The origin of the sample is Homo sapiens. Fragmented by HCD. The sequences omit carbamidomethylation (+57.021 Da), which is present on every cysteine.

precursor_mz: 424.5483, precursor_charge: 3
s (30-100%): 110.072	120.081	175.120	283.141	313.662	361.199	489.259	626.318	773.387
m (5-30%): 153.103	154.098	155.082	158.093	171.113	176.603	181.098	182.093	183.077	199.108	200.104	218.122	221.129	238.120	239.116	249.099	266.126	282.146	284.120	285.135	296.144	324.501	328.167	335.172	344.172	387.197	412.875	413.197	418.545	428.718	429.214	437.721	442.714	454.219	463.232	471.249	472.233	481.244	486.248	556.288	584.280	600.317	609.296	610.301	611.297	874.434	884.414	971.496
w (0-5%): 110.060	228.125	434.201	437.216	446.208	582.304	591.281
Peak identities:
  175.120 y1
  361.199 y2
  489.259 y3
  626.318 y4
  313.662 y4²⁺
  773.387 y5
  387.197 y5²⁺
  874.434 y6
  437.721 y6²⁺
  971.496 y7
  486.248 y7²⁺
  324.501 y7³⁺
  200.104 b2
  158.093 y1-NH3
  344.172 y2-NH3
  471.249 y3-H2O
  472.233 y3-NH3
  609.296 y4-NH3
  428.718 y6-H2O²⁺
  182.093 b2-H2O
  183.077 b2-NH3
  283.141 b3-H2O
  481.244 b5-H2O
  418.545 parent-H2O³⁺
  171.113 internal TP-CO
  181.098 internal TP-H2O
  199.108 internal TP
  266.126 internal HQ
  285.135 internal FH
  413.197 internal FHQ
  611.297 internal PTFHQ
  110.072 immonium H
  120.081 immonium F
Proposed sequence: QATPTFHQWR, probability 0.99
Modified residues: none
Monoisotopic mass: 1270.6207 Da
Explained intensity: 75%
Source protein: Ena/VASP-like protein (EVL, Q9UI08)
Organism: Homo sapiens